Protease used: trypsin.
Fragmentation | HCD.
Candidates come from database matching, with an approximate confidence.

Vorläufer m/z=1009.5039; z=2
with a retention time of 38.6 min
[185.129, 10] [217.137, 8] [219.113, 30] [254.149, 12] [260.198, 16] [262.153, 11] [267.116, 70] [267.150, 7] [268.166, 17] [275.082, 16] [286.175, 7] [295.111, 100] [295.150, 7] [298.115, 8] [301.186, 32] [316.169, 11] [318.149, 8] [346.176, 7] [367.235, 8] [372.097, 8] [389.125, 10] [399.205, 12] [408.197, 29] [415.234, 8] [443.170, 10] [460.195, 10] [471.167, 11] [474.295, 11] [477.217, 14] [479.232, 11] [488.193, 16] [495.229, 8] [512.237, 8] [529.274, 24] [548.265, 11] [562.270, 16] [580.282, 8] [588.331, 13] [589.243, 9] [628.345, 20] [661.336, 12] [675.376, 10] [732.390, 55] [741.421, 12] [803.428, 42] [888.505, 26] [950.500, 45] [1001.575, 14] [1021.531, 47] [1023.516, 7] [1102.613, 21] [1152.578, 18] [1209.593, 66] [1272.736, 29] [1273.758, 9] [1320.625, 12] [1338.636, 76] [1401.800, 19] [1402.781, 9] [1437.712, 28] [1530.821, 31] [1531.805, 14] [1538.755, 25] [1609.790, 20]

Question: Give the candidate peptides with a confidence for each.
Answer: GGC[Carbamidomethyl]NVEEGLTIFLVNNPGK
Reliability: confident, 99%

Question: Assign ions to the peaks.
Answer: y3 at 301.186, y14 at 1530.821, y12 at 1272.736, y8 at 888.505, y5 at 529.274, y10 at 1102.613, y6 at 628.345, y13 at 1401.800, b5 at 488.193, b3 at 275.082, y9 at 1001.575, y7 at 741.421, b5-NH3 at 471.167, a5 at 460.195, b4 at 389.125, y5-NH3 at 512.237, y4 at 415.234, b4-NH3 at 372.097
Probable second peptide in the scan: YMIATVEGMAFAGSNDVLK/2 at m/z 1008.99, with y2 at 260.198, b2 at 295.111, b3 at 408.197, y4 at 474.295, b4 at 479.232, b5 at 580.282, y7 at 732.390, y8 at 803.428, y9 at 950.500, y10 at 1021.531, y11 at 1152.578, y12 at 1209.593, y13 at 1338.636, y14 at 1437.712, y15 at 1538.755, y16 at 1609.790